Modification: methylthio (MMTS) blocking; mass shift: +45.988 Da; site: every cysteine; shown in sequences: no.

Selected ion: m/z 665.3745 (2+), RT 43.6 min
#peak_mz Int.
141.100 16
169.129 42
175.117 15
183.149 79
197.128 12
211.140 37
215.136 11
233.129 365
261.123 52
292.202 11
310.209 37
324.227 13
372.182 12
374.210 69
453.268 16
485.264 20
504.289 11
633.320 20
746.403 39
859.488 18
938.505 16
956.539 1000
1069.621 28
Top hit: M(+15.99)ILPIIEELSR
Conf.: almost certain
Monoisotopic mass: 1328.7374 Da
Intensity explained: 91%
Backbone bonds with an ion: 6 of 10
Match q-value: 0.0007
Taxon: Corchorus olitorius
Peak annotations:
| m/z | ion |
|---|---|
| 175.12 | y1 +R |
| 633.32 | y5 |
| 746.40 | y6 +I |
| 859.49 | y7 +I |
| 956.54 | y8 +P |
| 1069.62 | y9 +L |
| 374.21 | b3 +M(+15.99)IL |
| 197.13 | b2-CH4SO |
| 310.21 | b3-CH4SO |
| 233.13 | a2 |
| 183.15 | internal-LP-CO |
| 211.14 | internal-LP |
| 324.23 | internal-ILP |
| 453.27 | internal-PIIE |
| 485.26 | internal-IIEE |

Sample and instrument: The material is from Corchorus olitorius. The sample: run type: fraction series; material: seedling extracellular matrix; extract: CaCl2-extracted cell wall proteins; itraq mix: uninfected control (114), Macrophomina phaseolina infected 24 h (115), 48 h (116), 96 h (117); fraction: SCX fraction 8. enzyme=trypsin. Data were collected on TripleTOF 6600.